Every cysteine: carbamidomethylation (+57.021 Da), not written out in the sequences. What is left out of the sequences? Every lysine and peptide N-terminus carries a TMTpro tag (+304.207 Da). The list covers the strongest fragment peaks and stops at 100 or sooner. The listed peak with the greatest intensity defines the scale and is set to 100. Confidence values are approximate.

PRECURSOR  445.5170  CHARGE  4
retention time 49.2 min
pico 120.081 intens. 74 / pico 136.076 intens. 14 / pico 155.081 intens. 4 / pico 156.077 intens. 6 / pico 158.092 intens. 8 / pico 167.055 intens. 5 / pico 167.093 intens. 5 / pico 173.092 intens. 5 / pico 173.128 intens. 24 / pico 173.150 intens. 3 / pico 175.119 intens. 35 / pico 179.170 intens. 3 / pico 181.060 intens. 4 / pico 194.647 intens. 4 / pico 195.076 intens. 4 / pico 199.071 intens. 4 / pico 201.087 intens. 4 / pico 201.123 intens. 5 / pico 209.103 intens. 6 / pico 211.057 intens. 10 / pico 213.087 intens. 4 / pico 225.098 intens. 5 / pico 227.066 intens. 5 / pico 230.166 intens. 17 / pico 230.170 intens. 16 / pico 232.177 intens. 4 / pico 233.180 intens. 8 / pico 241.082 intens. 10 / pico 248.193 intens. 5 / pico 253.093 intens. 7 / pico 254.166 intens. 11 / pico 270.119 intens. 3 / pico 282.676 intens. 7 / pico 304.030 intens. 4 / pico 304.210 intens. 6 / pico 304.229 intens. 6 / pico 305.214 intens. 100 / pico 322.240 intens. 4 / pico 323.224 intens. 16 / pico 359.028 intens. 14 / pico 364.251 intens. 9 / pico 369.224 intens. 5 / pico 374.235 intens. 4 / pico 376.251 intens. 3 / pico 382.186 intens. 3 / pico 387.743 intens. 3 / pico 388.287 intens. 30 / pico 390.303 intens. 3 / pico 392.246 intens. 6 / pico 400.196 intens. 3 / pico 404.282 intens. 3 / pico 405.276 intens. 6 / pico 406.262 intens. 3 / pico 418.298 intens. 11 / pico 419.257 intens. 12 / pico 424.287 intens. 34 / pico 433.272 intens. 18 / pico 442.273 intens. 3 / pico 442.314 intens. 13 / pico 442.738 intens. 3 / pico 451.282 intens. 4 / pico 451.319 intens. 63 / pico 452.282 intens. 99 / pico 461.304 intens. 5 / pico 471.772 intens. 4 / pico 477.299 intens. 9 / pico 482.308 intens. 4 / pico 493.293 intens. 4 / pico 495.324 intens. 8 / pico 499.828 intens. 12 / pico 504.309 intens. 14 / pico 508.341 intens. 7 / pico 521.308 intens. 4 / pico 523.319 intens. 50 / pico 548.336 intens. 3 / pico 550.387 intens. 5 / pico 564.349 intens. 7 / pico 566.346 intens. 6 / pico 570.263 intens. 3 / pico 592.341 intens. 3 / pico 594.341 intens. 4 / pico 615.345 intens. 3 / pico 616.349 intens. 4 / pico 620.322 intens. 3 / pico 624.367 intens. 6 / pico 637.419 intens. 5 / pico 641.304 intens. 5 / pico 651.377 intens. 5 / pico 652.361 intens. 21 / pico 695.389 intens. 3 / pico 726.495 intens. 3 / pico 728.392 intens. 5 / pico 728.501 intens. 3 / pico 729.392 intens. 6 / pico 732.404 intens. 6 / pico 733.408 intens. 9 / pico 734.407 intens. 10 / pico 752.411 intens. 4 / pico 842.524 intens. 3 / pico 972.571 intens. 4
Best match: FAEEDKK, probability 0.99
Modified residues: only the fixed ones
Chemical formula: C62[13C]21H134N12[15N]6O23
Precursor error: -0.4 ppm
Cleavages seen: 6 of 6
From protein: Endoplasmic reticulum chaperone BiP (Hspa5, P06761)
Location: 548-554
Species: Rattus norvegicus
Assigned peaks: 120.08: imm. F, 282.68: y_4 4+, 305.21: intact tag, 424.29: a_1, 442.31: y_2 2+, 451.32: y_1, 452.28: b_1, 495.32: a_2, 499.83: y_3 2+, 523.32: b_2, 564.35: y_4 2+, 624.37: a_3, 652.36: b_3

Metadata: Taxonomy: Rattus norvegicus. Sample details: strain: Wistar (RjHan:WI), male; material: liver; fraction: 2. Proteins were subjected to digestion with trypsin. Instrument used: Q Exactive HF. Fragmentation used: HCD.